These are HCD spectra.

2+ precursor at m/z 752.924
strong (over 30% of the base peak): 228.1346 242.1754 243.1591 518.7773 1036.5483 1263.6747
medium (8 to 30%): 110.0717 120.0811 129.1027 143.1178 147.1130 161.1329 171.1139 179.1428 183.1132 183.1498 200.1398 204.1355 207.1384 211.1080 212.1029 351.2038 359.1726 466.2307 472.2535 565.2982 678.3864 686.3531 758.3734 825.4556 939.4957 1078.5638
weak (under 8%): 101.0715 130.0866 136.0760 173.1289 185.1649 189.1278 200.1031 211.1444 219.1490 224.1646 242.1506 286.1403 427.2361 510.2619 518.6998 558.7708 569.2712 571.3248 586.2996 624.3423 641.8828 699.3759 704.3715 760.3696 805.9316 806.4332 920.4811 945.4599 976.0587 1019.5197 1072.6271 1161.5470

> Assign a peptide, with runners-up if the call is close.
LKLNPNFLVDFGK, fairly high

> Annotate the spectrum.
- y1+, 147.1130
- y2+, 204.1355
- y3+, 351.2038
- y4+, 466.2307
- y5+, 565.2982
- y6+, 678.3864
- y7+, 825.4556
- y8+, 939.4957
- y9+, 1036.5483
- y9++, 518.7773
- y11+, 1263.6747
- y1-H2O+, 129.1027
- y1-NH3+, 130.0866
- y9-NH3+, 1019.5197
- y9-NH3++, 510.2619
- internal PNF, 359.1726
- internal PNFL, 472.2535
- internal PNFLV, 571.3248
- internal PNFLVD, 686.3531
- imm F, 120.0811

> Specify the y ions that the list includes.
y1, y2, y3, y4, y5, y6, y7, y8, y9 and y11.